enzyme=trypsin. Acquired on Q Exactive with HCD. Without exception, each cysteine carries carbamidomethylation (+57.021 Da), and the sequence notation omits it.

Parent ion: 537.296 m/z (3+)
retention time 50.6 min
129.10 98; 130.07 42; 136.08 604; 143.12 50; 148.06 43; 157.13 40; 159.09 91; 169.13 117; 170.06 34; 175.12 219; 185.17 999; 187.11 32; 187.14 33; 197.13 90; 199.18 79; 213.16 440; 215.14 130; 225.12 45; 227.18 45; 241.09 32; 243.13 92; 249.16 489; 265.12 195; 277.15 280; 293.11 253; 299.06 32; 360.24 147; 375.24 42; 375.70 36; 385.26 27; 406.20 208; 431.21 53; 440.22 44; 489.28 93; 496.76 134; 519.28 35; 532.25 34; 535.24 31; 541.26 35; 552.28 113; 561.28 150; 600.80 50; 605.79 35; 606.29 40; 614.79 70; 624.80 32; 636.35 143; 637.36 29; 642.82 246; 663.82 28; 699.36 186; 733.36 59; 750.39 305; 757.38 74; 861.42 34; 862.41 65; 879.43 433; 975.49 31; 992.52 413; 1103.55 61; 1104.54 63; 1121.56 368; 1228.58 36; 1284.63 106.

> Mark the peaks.
175.12 is y1 +R, 360.24 is y3 +GK, 489.28 is y4 +Q[Deamidated], 636.35 is y5 +F, 750.39 is y6 +N, 375.70 is y6^2, 879.43 is y7 +E, 440.22 is y7^2, 992.52 is y8 +L, 496.76 is y8^2, 1121.56 is y9 +E, 561.28 is y9^2, 1284.63 is y10 +Y, 642.82 is y10^2, 699.36 is y11^2 +L, 213.16 is b2 +VI, 733.36 is y6-17, 861.42 is y7-18, 862.41 is y7-17, 431.21 is y7-18^2, 975.49 is y8-17, 1103.55 is y9-18, 1104.54 is y9-17, 552.28 is y9-18^2, 185.17 is a2, 199.18 is IL-28 internal, 215.14 is EL-28 internal, 225.12 is EL-18 internal, 227.18 is IL internal, 243.13 is EL internal, 249.16 is LY-28 internal, 265.12 is YE-28 internal, 277.15 is LY internal, 293.11 is YE internal, 406.20 is LYE internal, 535.24 is YELE internal, 136.08 is Y immonium

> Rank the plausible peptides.
* VILYELENFQ[Deamidated]GKR: 0.99

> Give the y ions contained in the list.
y1, y3, y4, y5, y6, y7, y8, y9, y10 and y11.

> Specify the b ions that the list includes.
b2.